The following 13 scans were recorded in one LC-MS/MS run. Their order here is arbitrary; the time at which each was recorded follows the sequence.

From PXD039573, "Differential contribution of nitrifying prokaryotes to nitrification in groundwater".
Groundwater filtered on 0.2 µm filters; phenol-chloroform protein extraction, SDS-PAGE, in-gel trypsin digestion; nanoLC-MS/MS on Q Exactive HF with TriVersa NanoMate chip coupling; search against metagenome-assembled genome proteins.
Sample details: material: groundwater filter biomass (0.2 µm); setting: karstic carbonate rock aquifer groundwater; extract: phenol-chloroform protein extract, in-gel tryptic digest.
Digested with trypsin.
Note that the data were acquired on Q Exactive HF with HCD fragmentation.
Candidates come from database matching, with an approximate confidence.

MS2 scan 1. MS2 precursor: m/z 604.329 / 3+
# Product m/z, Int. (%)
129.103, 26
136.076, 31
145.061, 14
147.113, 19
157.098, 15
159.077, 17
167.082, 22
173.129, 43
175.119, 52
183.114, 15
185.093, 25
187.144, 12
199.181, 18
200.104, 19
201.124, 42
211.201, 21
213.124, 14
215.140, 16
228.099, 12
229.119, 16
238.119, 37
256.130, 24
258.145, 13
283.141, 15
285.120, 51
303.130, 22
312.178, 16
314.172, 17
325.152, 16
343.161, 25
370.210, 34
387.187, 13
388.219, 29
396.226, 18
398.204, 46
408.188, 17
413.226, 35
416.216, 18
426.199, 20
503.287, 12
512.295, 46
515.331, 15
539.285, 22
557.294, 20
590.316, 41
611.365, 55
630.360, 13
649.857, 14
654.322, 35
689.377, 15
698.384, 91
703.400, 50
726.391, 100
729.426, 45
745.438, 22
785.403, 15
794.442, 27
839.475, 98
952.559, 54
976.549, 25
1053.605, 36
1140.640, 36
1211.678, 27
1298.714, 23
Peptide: SGTGLPSASTLIDVVTHR
Confidence: 0.99
Next best: none
Matched peaks: 175.119 y1+; 312.178 y2+; 413.226 y3+; 512.295 y4+; 611.365 y5+; 726.391 y6+; 839.475 y7+; 952.559 y8+; 1053.605 y9+; 1140.640 y10+; 1211.678 y11+; 1298.714 y12+; 649.857 y12++; 698.384 y13++; 145.061 b2+; 303.130 b4+; 416.216 b5+; 689.377 y13-H2O++; 228.099 b3-H2O+; 285.120 b4-H2O+; 398.204 b5-H2O+; 388.219 a5+; 157.098 int(PS-CO); 159.077 int(GT); 167.082 int(PS-H2O); 173.129 int(VT-CO); 183.114 int(VT-H2O); 185.093 int(PS); 187.144 int(TL-CO); 201.124 int(VT); 215.140 int(TL); 229.119 int(ID); 238.119 int(PSA-H2O); 256.130 int(PSA); 314.172 int(DVV); 343.161 int(PSAS); 557.294 int(PSASTL)
Elution time: 74.9 minutes

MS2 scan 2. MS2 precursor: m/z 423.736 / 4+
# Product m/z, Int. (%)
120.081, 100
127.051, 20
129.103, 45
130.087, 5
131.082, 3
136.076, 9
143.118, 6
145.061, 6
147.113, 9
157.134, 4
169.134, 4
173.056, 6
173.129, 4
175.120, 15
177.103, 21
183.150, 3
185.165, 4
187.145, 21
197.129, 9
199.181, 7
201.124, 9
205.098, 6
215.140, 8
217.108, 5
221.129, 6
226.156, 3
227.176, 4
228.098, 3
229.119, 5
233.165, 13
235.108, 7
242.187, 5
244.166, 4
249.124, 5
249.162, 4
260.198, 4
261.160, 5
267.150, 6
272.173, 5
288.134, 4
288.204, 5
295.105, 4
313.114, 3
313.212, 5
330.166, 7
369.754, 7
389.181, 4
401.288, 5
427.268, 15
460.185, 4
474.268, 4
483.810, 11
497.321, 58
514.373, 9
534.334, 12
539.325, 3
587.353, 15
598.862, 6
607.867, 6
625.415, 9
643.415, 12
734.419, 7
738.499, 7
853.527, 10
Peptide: GDGTFFTIDLKPKPR
Confidence: 0.99
Next best: none
Matched peaks: 175.120 y1+; 272.173 y2+; 497.321 y4+; 249.162 y4++; 625.415 y5+; 313.212 y5++; 738.499 y6+; 369.754 y6++; 853.527 y7+; 427.268 y7++; 483.810 y8++; 534.334 y9++; 607.867 y10++; 173.056 b2+; 598.862 y10-H2O++; 313.114 b4-H2O+; 460.185 b5-H2O+; 145.061 a2+; 187.145 int(TI-CO); 197.129 int(TI-H2O); 201.124 int(ID-CO); 215.140 int(TI); 221.129 int(TF-CO); 226.156 int(KP); 229.119 int(ID); 242.187 int(LK); 249.124 int(TF); 330.166 int(TID); 120.081 imm F
Elution time: 52.0 minutes

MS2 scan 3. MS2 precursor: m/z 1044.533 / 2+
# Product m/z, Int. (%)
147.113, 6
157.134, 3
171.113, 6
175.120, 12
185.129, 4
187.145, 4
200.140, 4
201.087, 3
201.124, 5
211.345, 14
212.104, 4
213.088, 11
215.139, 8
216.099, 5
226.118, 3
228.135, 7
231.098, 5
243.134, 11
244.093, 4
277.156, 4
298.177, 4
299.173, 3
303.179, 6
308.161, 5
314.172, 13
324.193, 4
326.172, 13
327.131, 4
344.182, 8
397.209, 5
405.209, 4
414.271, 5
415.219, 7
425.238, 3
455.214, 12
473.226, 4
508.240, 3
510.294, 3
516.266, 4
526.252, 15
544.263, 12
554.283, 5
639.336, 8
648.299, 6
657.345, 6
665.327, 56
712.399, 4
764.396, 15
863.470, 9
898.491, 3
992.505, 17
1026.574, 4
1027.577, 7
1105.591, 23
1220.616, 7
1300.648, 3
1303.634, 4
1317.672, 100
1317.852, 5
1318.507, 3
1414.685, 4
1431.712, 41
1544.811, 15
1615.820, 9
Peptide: ETLEALNPDIEVIPYTDR
Confidence: 0.99
Next best: none
Matched peaks: 175.120 y1+; 764.396 y6+; 863.470 y7+; 992.505 y8+; 1105.591 y9+; 1220.616 y10+; 1317.672 y11+; 1431.712 y12+; 1544.811 y13+; 1615.820 y14+; 231.098 b2+; 344.182 b3+; 473.226 b4+; 544.263 b5+; 657.345 b6+; 1300.648 y11-NH3+; 1414.685 y12-NH3+; 213.088 b2-H2O+; 326.172 b3-H2O+; 455.214 b4-H2O+; 526.252 b5-H2O+; 639.336 b6-H2O+; 516.266 a5+; 157.134 int(AL-CO); 185.129 int(AL); 187.145 int(TL-CO); 200.140 int(LN-CO); 201.087 int(EA); 212.104 int(NP); 215.139 int(TL); 228.135 int(LN); 243.134 int(LE); 299.173 int(ALN); 314.172 int(LEA); 327.131 int(NPD); 415.219 int(TLEA); 554.283 int(PDIEV)
Elution time: 63.3 minutes

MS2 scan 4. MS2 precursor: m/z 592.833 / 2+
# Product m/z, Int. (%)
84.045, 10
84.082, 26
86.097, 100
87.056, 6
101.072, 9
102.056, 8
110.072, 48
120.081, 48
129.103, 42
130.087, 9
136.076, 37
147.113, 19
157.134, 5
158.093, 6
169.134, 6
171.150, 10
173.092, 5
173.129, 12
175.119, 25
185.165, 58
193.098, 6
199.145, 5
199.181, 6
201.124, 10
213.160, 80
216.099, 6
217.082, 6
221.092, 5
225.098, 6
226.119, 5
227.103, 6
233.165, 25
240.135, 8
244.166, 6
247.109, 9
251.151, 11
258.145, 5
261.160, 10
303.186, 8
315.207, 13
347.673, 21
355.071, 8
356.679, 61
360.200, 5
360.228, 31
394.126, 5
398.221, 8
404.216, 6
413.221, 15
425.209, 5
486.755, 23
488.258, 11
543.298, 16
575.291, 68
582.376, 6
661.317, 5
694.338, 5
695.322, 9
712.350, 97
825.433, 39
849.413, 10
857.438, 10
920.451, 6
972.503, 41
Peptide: VLFIHSQANR
Confidence: 0.99
Next best: none
Matched peaks: 175.119 y1+; 360.200 y3+; 488.258 y4+; 575.291 y5+; 712.350 y6+; 356.679 y6++; 825.433 y7+; 413.221 y7++; 972.503 y8+; 486.755 y8++; 543.298 y9++; 213.160 b2+; 360.228 b3+; 158.093 y1-NH3+; 694.338 y6-H2O+; 695.322 y6-NH3+; 347.673 y6-H2O++; 404.216 y7-H2O++; 185.165 a2+; 216.099 int(SQ); 225.098 int(HS); 233.165 int(LF-CO); 251.151 int(IH); 261.160 int(LF); 398.221 int(FIH); 84.045 imm Q-NH3; 86.097 imm L/I; 87.056 imm N; 101.072 imm Q; 110.072 imm H; 120.081 imm F
Elution time: 26.4 minutes

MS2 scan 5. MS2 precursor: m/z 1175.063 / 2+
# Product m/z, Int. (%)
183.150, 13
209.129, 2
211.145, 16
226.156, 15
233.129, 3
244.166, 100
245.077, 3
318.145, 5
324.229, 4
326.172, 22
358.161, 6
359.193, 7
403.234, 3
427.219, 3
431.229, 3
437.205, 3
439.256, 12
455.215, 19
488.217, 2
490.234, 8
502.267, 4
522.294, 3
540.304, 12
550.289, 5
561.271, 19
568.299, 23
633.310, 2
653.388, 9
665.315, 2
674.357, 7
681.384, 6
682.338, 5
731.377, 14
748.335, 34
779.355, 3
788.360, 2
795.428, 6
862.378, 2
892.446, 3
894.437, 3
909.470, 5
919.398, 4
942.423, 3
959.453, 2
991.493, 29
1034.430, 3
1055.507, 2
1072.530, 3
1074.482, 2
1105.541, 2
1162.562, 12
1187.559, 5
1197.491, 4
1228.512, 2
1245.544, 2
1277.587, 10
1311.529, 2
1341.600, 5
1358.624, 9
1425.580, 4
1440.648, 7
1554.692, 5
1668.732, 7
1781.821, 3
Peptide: LPLDELNNYDGNPYGLAMDPK
Confidence: 0.99
Next best: none
Matched peaks: 244.166 y2+; 359.193 y3+; 490.234 y4+; 561.271 y5+; 674.357 y6+; 731.377 y7+; 894.437 y8+; 991.493 y9+; 1105.541 y10+; 1162.562 y11+; 1277.587 y12+; 1440.648 y13+; 1554.692 y14+; 1668.732 y15+; 1781.821 y16+; 211.145 b2+; 324.229 b3+; 439.256 b4+; 568.299 b5+; 681.384 b6+; 795.428 b7+; 909.470 b8+; 1072.530 b9+; 1187.559 b10+; 1358.624 b12+; 226.156 y2-H2O+; 550.289 b5-H2O+; 892.446 b8-NH3+; 1055.507 b9-NH3+; 1341.600 b12-NH3+; 183.150 a2+; 540.304 a5+; 653.388 a6+; 245.077 int(DE); 318.145 int(PYG); 326.172 int(PLD); 358.161 int(LDE); 431.229 int(PYGL); 455.215 int(PLDE); 502.267 int(PYGLA); 633.310 int(PYGLAM); 682.338 int(PLDELN)
Elution time: 66.8 minutes

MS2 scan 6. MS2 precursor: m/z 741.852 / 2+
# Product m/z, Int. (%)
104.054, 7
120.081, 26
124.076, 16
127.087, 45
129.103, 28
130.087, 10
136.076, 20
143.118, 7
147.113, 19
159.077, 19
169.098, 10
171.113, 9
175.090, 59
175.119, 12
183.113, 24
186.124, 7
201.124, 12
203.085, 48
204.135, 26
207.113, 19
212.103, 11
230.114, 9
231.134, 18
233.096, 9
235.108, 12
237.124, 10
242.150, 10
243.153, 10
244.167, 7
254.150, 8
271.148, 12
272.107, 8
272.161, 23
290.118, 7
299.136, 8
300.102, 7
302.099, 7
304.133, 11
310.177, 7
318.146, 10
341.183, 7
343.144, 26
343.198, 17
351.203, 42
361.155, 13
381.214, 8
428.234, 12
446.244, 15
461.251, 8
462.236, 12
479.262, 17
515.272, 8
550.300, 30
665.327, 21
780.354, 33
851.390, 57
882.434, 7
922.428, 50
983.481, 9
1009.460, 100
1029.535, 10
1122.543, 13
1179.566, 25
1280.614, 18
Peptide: AMTGLSAADDGQFAK
Confidence: 0.99
Next best: none
Matched peaks: 147.113 y1+; 550.300 y5+; 665.327 y6+; 780.354 y7+; 851.390 y8+; 922.428 y9+; 1009.460 y10+; 1122.543 y11+; 1179.566 y12+; 1280.614 y13+; 203.085 b2+; 304.133 b3+; 361.155 b4+; 129.103 y1-H2O+; 130.087 y1-NH3+; 201.124 y2-NH3+; 343.144 b4-H2O+; 175.090 a2+; 143.118 int(GL-CO); 159.077 int(TG); 171.113 int(GL); 212.103 int(SAA-H2O); 230.114 int(SAA); 233.096 int(MT); 254.150 int(TGL-H2O); 272.107 int(MTG-H2O); 272.161 int(TGL); 290.118 int(MTG); 302.099 int(ADD); 343.198 int(LSAA); 104.054 imm M; 120.081 imm F
Elution time: 38.2 minutes

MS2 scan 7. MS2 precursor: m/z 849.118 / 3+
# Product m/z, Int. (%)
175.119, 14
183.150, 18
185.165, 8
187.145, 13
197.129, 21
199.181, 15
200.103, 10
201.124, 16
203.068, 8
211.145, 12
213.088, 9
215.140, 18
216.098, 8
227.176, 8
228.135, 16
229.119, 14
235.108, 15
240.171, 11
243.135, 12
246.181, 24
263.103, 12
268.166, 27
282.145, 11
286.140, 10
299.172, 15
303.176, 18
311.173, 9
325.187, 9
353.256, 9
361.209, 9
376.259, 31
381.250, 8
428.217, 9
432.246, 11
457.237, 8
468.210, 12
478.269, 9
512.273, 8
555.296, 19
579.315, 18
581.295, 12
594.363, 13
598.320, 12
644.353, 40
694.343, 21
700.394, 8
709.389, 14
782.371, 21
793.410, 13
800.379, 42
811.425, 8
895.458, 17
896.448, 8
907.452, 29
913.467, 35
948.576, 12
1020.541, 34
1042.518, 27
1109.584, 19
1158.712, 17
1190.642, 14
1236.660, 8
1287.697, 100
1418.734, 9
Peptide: QAVEGISDLITMPGIINVDFADVK
Confidence: 0.99
Next best: none
Matched peaks: 246.181 y2+; 361.209 y3+; 432.246 y4+; 579.315 y5+; 694.343 y6+; 793.410 y7+; 907.452 y8+; 1020.541 y9+; 1190.642 y11+; 1287.697 y12+; 644.353 y12++; 1418.734 y13+; 200.103 b2+; 299.172 b3+; 428.217 b4+; 598.320 b6+; 800.379 b8+; 913.467 b9+; 282.145 b3-NH3+; 468.210 b5-NH3+; 581.295 b6-NH3+; 782.371 b8-H2O+; 895.458 b9-H2O+; 1109.584 b11-H2O+; 187.145 int(IT-CO); 197.129 int(IT-H2O); 199.181 int(LI-CO); 201.124 int(IS); 203.068 int(SD); 215.140 int(IT); 227.176 int(LI); 228.135 int(IN); 229.119 int(VE); 235.108 int(DF-CO); 263.103 int(DF); 268.166 int(PGI); 286.140 int(VEG); 381.250 int(PGII); 594.363 int(PGIINV)
Elution time: 93.8 minutes

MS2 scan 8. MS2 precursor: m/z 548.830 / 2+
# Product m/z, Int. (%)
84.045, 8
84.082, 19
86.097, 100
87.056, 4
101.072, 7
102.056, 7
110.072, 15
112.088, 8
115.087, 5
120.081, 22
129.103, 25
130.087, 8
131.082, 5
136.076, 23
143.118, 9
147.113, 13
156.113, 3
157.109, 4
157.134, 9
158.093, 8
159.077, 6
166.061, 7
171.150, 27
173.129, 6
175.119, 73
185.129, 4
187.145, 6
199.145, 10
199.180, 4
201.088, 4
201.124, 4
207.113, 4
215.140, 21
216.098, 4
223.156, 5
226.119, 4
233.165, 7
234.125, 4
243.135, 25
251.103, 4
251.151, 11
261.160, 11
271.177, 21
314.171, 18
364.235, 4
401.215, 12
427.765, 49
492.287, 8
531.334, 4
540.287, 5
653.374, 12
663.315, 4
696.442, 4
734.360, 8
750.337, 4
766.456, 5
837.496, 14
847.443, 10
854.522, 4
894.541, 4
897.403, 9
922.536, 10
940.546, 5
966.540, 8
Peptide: IEAIIRPER
Confidence: 0.95
Next best: none
Matched peaks: 175.119 y1+; 401.215 y3+; 854.522 y7+; 427.765 y7++; 492.287 y8++; 243.135 b2+; 314.171 b3+; 696.442 b6+; 922.536 b8+; 157.109 y1-H2O+; 158.093 y1-NH3+; 540.287 y4-NH3+; 653.374 y5-NH3+; 766.456 y6-NH3+; 837.496 y7-NH3+; 966.540 y8-NH3+; 215.140 a2+; 894.541 a8+; 157.134 int(AI-CO); 185.129 int(AI); 201.088 int(EA); 84.045 imm E-H2O; 86.097 imm L/I; 102.056 imm E; 112.088 imm R-NH3
Elution time: 25.3 minutes

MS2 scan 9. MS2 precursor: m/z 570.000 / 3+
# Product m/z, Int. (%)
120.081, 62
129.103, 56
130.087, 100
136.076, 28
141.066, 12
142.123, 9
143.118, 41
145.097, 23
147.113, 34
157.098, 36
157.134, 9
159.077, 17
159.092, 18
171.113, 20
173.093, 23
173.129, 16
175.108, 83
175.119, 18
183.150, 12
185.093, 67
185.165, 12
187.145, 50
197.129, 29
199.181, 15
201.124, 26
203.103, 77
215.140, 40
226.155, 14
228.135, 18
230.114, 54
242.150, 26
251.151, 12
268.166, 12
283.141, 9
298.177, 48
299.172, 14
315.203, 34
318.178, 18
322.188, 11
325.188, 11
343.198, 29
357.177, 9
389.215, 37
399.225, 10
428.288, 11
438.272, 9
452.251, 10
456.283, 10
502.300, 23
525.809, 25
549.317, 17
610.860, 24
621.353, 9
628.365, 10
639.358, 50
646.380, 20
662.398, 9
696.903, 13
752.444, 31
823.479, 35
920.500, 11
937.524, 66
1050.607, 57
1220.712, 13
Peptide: TTLTAGILNALHLAGNK
Confidence: 0.99
Next best: none
Matched peaks: 147.113 y1+; 318.178 y3+; 389.215 y4+; 502.300 y5+; 639.358 y6+; 752.444 y7+; 823.479 y8+; 937.524 y9+; 1050.607 y10+; 525.809 y10++; 1220.712 y12+; 610.860 y12++; 646.380 y13++; 696.903 y14++; 203.103 b2+; 129.103 y1-H2O+; 130.087 y1-NH3+; 920.500 y9-NH3+; 185.093 b2-H2O+; 298.177 b3-H2O+; 399.225 b4-H2O+; 175.108 a2+; 143.118 int(GI-CO); 145.097 int(TA-CO); 171.113 int(GI); 173.093 int(TA); 187.145 int(TL-CO); 197.129 int(TL-H2O); 215.140 int(TL); 228.135 int(LN); 230.114 int(TAG); 242.150 int(AGI); 251.151 int(LH); 299.172 int(LNA); 322.188 int(ALH); 343.198 int(LTAG)
Elution time: 79.7 minutes

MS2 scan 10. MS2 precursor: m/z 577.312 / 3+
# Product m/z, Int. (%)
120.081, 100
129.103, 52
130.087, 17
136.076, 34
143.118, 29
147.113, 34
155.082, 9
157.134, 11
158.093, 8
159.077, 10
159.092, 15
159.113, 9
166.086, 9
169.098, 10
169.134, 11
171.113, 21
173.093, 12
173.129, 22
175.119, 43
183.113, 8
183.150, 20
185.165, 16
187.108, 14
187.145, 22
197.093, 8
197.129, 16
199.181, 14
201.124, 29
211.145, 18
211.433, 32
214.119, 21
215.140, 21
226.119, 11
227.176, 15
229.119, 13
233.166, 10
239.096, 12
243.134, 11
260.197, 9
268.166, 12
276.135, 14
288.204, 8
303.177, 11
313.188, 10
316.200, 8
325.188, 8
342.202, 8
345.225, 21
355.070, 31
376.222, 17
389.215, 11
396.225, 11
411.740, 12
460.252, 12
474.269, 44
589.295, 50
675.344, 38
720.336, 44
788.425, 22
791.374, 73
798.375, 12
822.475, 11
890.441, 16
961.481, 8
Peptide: VNVELLTAVAMDEGLR
Confidence: 0.99
Next best: none
Matched peaks: 175.119 y1+; 288.204 y2+; 345.225 y3+; 474.269 y4+; 589.295 y5+; 720.336 y6+; 791.374 y7+; 890.441 y8+; 961.481 y9+; 214.119 b2+; 313.188 b3+; 158.093 y1-NH3+; 197.093 b2-NH3+; 822.475 b8-H2O+; 342.202 int(VEL)
Elution time: 80.8 minutes

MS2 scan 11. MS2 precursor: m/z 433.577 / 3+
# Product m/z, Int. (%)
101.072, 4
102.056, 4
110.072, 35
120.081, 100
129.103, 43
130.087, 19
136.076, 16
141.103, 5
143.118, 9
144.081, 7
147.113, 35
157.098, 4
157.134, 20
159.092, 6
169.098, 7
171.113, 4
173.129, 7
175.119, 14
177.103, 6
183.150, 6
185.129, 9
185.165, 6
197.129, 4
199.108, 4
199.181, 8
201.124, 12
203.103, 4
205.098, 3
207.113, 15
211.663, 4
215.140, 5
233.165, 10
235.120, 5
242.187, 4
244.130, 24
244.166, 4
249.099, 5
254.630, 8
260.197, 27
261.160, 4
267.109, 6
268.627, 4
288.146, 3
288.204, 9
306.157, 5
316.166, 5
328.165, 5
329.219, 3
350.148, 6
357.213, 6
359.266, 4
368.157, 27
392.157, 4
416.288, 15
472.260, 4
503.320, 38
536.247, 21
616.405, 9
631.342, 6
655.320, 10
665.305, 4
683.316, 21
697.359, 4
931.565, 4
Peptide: TEHPAFLSGVLK
Confidence: 0.99
Next best: none
Matched peaks: 147.113 y1+; 260.197 y2+; 359.266 y3+; 416.288 y4+; 503.320 y5+; 616.405 y6+; 931.565 y9+; 368.157 b3+; 536.247 b5+; 268.627 b5++; 683.316 b6+; 129.103 y1-H2O+; 130.087 y1-NH3+; 242.187 y2-H2O+; 350.148 b3-H2O+; 665.305 b6-H2O+; 203.103 a2+; 655.320 a6+; 141.103 int(PA-CO); 157.098 int(GV); 169.098 int(PA); 173.129 int(LS-CO); 201.124 int(LS); 233.165 int(FL-CO); 235.120 int(HP); 244.130 int(SGV); 249.099 int(EH-H2O); 261.160 int(FL); 267.109 int(EH); 306.157 int(HPA); 316.166 int(PAF); 357.213 int(LSGV); 102.056 imm E; 110.072 imm H; 120.081 imm F
Elution time: 48.8 minutes

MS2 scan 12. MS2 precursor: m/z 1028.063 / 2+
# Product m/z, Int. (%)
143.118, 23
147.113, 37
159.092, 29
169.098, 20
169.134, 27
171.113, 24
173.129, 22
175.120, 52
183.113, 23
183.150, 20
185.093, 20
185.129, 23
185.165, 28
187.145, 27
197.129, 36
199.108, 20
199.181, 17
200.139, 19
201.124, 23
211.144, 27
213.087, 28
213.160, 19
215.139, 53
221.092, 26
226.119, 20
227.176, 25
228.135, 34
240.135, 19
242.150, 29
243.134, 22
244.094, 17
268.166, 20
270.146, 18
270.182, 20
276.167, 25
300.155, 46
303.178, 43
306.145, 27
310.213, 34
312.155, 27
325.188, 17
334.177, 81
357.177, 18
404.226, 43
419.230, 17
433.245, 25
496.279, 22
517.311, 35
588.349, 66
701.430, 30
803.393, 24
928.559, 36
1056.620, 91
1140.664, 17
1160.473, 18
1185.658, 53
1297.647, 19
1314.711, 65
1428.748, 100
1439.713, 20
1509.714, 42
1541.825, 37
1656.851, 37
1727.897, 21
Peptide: LTLADLNEEGANLLALQTR
Confidence: 0.99
Next best: none
Matched peaks: 175.120 y1+; 276.167 y2+; 404.226 y3+; 517.311 y4+; 588.349 y5+; 701.430 y6+; 928.559 y8+; 1056.620 y10+; 1185.658 y11+; 1314.711 y12+; 1428.748 y13+; 1541.825 y14+; 1656.851 y15+; 1727.897 y16+; 215.139 b2+; 197.129 b2-H2O+; 310.213 b3-H2O+; 496.279 b5-H2O+; 187.145 a2+; 185.129 int(LA); 199.181 int(LL-CO); 200.139 int(LN-CO); 227.176 int(LL); 228.135 int(LN); 242.150 int(LQ); 244.094 int(NE); 300.155 int(LAD); 357.177 int(LNE)
Elution time: 80.1 minutes

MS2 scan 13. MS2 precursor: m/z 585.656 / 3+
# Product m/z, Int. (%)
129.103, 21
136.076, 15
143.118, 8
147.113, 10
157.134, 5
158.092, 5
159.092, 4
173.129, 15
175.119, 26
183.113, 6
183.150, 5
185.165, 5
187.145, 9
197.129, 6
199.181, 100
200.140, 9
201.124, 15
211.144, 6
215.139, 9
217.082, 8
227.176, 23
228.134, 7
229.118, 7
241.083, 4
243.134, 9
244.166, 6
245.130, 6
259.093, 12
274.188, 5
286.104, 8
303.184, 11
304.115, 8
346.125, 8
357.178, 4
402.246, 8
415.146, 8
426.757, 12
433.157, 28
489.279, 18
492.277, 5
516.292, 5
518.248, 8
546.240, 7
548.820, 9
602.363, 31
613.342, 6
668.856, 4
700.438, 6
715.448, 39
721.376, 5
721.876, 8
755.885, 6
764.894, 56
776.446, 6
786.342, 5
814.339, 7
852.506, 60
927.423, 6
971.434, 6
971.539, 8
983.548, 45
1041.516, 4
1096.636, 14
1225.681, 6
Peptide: IISSEEIMHLLSQVR
Confidence: 0.99
Next best: none
Matched peaks: 175.119 y1+; 274.188 y2+; 402.246 y3+; 489.279 y4+; 602.363 y5+; 715.448 y6+; 852.506 y7+; 426.757 y7++; 983.548 y8+; 492.277 y8++; 1096.636 y9+; 548.820 y9++; 1225.681 y10+; 613.342 y10++; 721.376 y12++; 764.894 y13++; 227.176 b2+; 158.092 y1-NH3+; 668.856 y11-H2O++; 755.885 y13-H2O++; 199.181 a2+; 173.129 int(IS-CO); 183.113 int(IS-H2O); 200.140 int(QV-CO); 201.124 int(IS); 215.139 int(EI-CO); 217.082 int(SE); 228.134 int(QV); 241.083 int(EE-H2O); 243.134 int(EI); 259.093 int(EE); 286.104 int(SSE-H2O); 304.115 int(SSE); 346.125 int(SEE); 433.157 int(SSEE); 721.876 y12++ 13C
Elution time: 89.4 minutes